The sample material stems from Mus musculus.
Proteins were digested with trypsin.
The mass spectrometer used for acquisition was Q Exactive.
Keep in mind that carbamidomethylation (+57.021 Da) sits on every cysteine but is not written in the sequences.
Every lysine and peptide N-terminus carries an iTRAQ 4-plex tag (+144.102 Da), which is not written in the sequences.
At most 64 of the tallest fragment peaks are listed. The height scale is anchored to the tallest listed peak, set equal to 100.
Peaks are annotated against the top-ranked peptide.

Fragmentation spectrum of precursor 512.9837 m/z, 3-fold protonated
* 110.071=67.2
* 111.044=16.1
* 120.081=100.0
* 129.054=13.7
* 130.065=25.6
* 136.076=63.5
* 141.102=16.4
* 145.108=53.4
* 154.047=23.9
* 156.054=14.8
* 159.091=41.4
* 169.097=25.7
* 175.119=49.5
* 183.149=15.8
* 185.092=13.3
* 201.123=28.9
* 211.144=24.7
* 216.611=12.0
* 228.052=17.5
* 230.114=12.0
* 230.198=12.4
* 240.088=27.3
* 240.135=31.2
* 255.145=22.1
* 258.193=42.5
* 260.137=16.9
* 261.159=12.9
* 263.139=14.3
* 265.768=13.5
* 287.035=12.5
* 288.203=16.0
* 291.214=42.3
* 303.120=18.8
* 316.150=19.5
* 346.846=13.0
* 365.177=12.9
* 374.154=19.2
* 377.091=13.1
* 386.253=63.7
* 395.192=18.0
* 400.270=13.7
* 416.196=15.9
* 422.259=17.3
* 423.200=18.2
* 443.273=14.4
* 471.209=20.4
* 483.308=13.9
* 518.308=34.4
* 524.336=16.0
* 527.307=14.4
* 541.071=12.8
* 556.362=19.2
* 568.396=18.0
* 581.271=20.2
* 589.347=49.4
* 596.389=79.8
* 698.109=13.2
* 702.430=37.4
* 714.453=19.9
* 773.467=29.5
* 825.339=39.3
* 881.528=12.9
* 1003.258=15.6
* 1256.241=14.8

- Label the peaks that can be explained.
  175.119 y1, 518.308 y4, 589.347 y5, 702.430 y6, 773.467 y7, 386.253 b3, 483.308 b4, 596.389 b5, 255.145 y2-NH3, 568.396 a5, 240.135 internal-PAA, 120.081 immonium F, 145.108 whole tag

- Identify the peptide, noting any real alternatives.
  #1 AGLPLPAALAFVPR	confident, 99%

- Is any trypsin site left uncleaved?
  The peptide contains none.

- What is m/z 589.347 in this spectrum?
  m/z 589.347 represents y5, namely the last 5 residues (AFVPR), charge 1+.